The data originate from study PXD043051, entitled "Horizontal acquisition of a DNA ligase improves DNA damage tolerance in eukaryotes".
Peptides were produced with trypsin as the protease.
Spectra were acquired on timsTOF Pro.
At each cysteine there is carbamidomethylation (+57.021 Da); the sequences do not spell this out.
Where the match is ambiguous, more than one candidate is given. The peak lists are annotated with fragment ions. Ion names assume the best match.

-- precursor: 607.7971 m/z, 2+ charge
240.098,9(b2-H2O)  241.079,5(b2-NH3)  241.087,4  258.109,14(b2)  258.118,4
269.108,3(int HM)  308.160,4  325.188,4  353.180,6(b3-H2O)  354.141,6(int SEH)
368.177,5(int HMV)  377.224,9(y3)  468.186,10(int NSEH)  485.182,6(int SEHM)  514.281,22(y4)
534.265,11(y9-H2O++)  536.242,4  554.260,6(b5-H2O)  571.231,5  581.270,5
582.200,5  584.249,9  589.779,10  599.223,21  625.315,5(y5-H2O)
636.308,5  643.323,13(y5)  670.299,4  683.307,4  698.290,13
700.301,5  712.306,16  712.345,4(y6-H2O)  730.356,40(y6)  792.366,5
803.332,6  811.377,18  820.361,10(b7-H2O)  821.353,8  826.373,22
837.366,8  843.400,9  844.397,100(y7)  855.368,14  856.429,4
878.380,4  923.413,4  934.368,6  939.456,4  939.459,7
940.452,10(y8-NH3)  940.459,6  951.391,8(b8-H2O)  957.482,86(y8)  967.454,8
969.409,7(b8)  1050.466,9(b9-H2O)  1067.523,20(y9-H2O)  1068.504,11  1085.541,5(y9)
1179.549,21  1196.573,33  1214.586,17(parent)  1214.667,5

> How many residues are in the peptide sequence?
10 residues in total.

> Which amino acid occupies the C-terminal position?
Lysine (K).

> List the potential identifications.
EQINSEHMVK
ID confidence: secure, 99%